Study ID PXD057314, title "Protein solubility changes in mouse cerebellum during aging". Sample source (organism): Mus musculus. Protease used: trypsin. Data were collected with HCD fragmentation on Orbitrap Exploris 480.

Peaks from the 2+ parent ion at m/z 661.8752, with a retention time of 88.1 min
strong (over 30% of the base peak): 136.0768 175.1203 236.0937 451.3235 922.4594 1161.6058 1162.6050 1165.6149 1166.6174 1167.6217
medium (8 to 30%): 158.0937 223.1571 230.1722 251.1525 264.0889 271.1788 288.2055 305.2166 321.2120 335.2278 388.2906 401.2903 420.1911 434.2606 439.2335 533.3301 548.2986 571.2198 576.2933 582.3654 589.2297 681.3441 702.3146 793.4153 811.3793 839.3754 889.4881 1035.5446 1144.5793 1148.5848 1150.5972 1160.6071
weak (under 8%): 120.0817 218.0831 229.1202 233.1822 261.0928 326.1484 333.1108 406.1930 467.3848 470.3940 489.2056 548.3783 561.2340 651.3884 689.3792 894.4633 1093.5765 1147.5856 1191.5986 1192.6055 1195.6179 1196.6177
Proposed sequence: [+304.2071]-EVEMEIIR, 0.99
Modifications: a TMTpro tag on the N-terminus; Molecular formula: C51[13C]7H100N12[15N]2O18S; Calculated monoisotopic mass: 1321.7236 Da; Matched intensity: 21%; Bonds covered: 6 of 7; From protein: Storkhead-box protein 2 (Stox2, Q499E5); Protein's organism: Mus musculus; Measured neutral mass: 1321.736 Da
Peaks accounted for: y1 at 175.1203 | b5 at 922.4594 | y7 at 889.4881 | y3 at 401.2903 | b4 at 793.4153 | whole tag at 305.2166 | b1 at 434.2606 | b6 at 1035.5446 | y2-NH3 at 271.1788 | b2 at 533.3301 | y1-NH3 at 158.0937 | y2 at 288.2055 | a5 at 894.4633